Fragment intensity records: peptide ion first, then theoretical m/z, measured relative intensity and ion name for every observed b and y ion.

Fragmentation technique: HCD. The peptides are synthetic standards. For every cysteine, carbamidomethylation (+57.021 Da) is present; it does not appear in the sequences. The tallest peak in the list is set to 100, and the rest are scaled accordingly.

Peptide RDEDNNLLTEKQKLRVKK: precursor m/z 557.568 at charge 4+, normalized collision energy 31
147.113 8 y(1)
258.606 1 b(4) 2+
272.135 5 b(2)
275.208 3 y(2)
315.628 2 b(5) 2+
322.234 1 y(5) 2+
343.241 1 y(8) 3+
372.649 18 b(6) 2+
374.276 2 y(3)
386.256 1 y(9) 3+
401.178 7 b(3)
419.938 6 y(10) 3+
429.191 6 b(7) 2+
450.311 2 y(7) 2+
457.633 8 y(11) 3+
495.328 4 y(12) 3+
514.359 12 y(8) 2+
516.205 20 b(4)
530.377 4 y(4)
533.342 1 y(13) 3+
536.257 1 b(9) 2+
571.356 1 y(14) 3+
578.880 12 y(9) 2+
629.404 89 y(10) 2+
630.248 37 b(5)
643.461 4 y(5)
651.689 1 b(16) 3+
685.946 100 y(11) 2+
694.387 11 b(17) 3+
742.488 14 y(12) 2+
744.291 80 b(6)
771.556 5 y(6)
799.509 3 y(13) 2+
857.375 18 b(7)
899.615 5 y(7)
970.459 2 b(8)
1027.710 2 y(8)

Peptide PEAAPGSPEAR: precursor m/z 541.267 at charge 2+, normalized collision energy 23
227.103 22 b(2)
246.156 7 y(2)
298.140 20 b(3)
357.182 3 y(7) 2+
369.177 67 b(4)
466.230 3 b(5)
472.251 4 y(4)
523.251 3 b(6)
610.283 3 b(7)
616.305 4 y(6)
713.358 100 y(7)
784.395 10 y(8)
836.378 4 b(9)
855.432 30 y(9)
984.474 5 y(10)

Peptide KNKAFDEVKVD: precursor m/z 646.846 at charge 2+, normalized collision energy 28
134.045 1 y(1)
233.113 15 y(2)
243.145 9 b(2)
361.208 20 y(3)
371.240 7 b(3)
417.211 2 b(7) 2+
442.277 5 b(4)
460.277 7 y(4)
466.745 4 b(8) 2+
525.777 3 y(9) 2+
530.793 59 b(9) 2+
580.327 100 b(10) 2+
582.798 12 y(10) 2+
704.373 16 b(6)
833.415 11 b(7)
851.415 6 y(7)
922.452 10 y(8)
932.484 44 b(8)
1050.547 8 y(9)
1060.579 9 b(9)
1164.589 6 y(10)

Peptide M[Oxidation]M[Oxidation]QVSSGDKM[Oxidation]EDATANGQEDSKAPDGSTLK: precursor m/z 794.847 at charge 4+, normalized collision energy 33
147.113 38 y(1)
260.197 16 y(2)
295.078 75 b(2)
359.193 9 y(7) 2+
361.245 10 y(3)
423.137 51 b(3)
502.275 28 y(10) 2+
505.298 46 y(5)
522.205 53 b(4)
609.237 11 b(5)
624.309 13 y(12) 2+
636.749 9 b(11) 2+
716.849 24 y(14) 2+
717.378 100 y(7)
773.871 30 y(15) 2+
788.415 65 y(8)
809.389 39 y(16) 2+
827.706 12 y(24) 3+
859.913 34 y(17) 2+
885.728 51 y(26) 3+
895.432 42 y(18) 2+
918.751 42 y(27) 3+
952.945 23 y(19) 2+
961.437 18 y(28) 3+
1003.542 17 y(10)
1017.467 30 y(20) 2+
1118.569 20 y(11)
1247.611 13 y(12)

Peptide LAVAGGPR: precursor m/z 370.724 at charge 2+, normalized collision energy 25
175.119 30 y(1)
185.128 69 b(2)
272.172 7 y(2)
278.664 16 y(6) 2+
284.197 16 b(3)
314.182 6 y(7) 2+
329.193 11 y(3)
386.215 50 y(4)
457.252 100 y(5)
556.320 94 y(6)
627.357 29 y(7)

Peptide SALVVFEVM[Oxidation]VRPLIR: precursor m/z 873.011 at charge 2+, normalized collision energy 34
159.076 9 b(2)
175.119 81 y(1)
272.160 100 b(3)
288.203 9 y(2)
371.229 66 b(4)
470.297 23 b(5)
498.340 33 y(4)
500.310 11 y(8) 2+
617.366 5 b(6)
654.441 5 y(5)
687.900 7 y(11) 2+
737.434 5 y(12) 2+
746.408 15 b(7)
753.509 6 y(6)
1247.682 5 b(11)
1275.724 6 y(10)
1570.903 7 b(14)

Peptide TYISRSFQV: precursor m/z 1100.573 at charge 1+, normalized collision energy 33
246.145 15 y(2)
265.118 100 b(2)
378.202 30 b(3)
465.234 19 b(4)
480.245 9 y(4)
621.336 49 b(5)
636.346 11 y(5)
708.367 13 b(6)
723.378 12 y(6)
836.462 10 y(7)
855.436 14 b(7)
983.495 41 b(8)
999.526 14 y(8)

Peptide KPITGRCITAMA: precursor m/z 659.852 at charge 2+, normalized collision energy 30
221.095 30 y(2)
226.155 18 b(2)
339.239 17 b(3)
440.287 7 b(4)
514.289 41 b(9) 2+
549.808 87 b(10) 2+
595.805 25 y(11) 2+
615.328 73 b(11) 2+
653.409 43 b(6)
879.418 20 y(8)
980.465 56 y(9)
1027.572 9 b(9)
1093.549 44 y(10)
1098.609 14 b(10)
1190.602 100 y(11)

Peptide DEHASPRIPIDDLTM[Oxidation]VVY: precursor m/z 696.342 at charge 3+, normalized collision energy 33
182.081 51 y(1)
245.077 1 b(2)
281.150 33 y(2)
380.218 1 y(3)
382.136 24 b(3)
397.183 1 b(7) 2+
453.173 21 b(4)
453.725 2 b(8) 2+
502.251 2 b(9) 2+
540.205 17 b(5)
558.793 10 b(10) 2+
616.307 18 b(11) 2+
673.820 100 b(12) 2+
730.362 54 b(13) 2+
780.886 62 b(14) 2+
793.359 2 b(7)
854.404 64 b(15) 2+
903.938 14 b(16) 2+
906.443 9 b(8)
953.472 1 b(17) 2+
1116.580 2 b(10)
1231.607 3 b(11)
1346.634 3 b(12)
1459.718 1 b(13)

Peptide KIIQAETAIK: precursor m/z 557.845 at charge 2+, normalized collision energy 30
147.113 25 y(1)
242.186 14 b(2)
260.197 10 y(2)
331.234 4 y(3)
355.270 8 b(3)
392.732 1 b(7) 2+
432.282 12 y(4)
437.256 3 y(8) 2+
483.329 1 b(4)
554.366 1 b(5)
561.324 6 y(5)
632.361 23 y(6)
683.409 3 b(6)
760.420 29 y(7)
784.456 5 b(7)
855.493 24 b(8)
873.504 100 y(8)
968.578 13 b(9)
986.588 36 y(9)

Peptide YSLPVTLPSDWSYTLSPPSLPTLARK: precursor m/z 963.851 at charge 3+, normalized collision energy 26
147.113 5 y(1)
251.103 46 b(2)
364.187 7 b(3)
374.251 3 y(3)
461.239 6 b(4)
491.806 3 y(9) 2+
540.332 100 y(10) 2+
560.308 10 b(5)
583.848 17 y(11) 2+
661.356 8 b(6)
685.436 27 y(6)
774.440 11 b(7)
815.962 4 y(15) 2+
909.001 7 y(16) 2+
982.604 17 y(9)
1058.557 100 y(19) 2+
1079.657 80 y(10)
1115.099 16 y(20) 2+
1165.623 43 y(21) 2+
1215.157 12 y(22) 2+
1263.684 60 y(23) 2+
1279.773 6 y(12)
1380.821 5 y(13)